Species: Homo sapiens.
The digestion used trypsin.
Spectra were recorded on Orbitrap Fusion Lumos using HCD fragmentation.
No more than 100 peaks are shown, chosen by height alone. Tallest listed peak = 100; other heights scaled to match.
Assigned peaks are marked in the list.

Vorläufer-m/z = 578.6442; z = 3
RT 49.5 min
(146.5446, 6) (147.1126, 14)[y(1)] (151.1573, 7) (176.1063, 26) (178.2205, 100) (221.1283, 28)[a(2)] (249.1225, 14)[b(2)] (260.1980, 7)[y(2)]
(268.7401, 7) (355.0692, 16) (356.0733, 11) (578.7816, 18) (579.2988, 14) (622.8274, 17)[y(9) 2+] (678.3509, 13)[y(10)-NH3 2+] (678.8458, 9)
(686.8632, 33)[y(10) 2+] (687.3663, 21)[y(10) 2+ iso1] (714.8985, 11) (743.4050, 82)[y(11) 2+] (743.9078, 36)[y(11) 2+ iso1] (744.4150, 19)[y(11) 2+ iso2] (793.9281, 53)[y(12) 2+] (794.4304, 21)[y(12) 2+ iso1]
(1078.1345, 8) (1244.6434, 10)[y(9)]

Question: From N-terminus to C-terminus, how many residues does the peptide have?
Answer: Residues: 13.

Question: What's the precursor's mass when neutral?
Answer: 1732.911 Da = 3 × (m/z − 1.00728).

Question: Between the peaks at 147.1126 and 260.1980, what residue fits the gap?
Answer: Taking the difference yields 113.0854, in agreement with leucine or isoleucine (L/I), residue mass 113.0841.

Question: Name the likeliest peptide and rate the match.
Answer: FTIQNEK(+114.04)REDVLK
ID confidence: 99%

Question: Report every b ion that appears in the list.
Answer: b2.

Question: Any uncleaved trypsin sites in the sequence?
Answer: The missed-cleavage count is 1, with no cut after R8.

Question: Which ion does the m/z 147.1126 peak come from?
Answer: The ion y(1) gives the peak at m/z 147.1126; it corresponds to the last residue (K), charge 1+.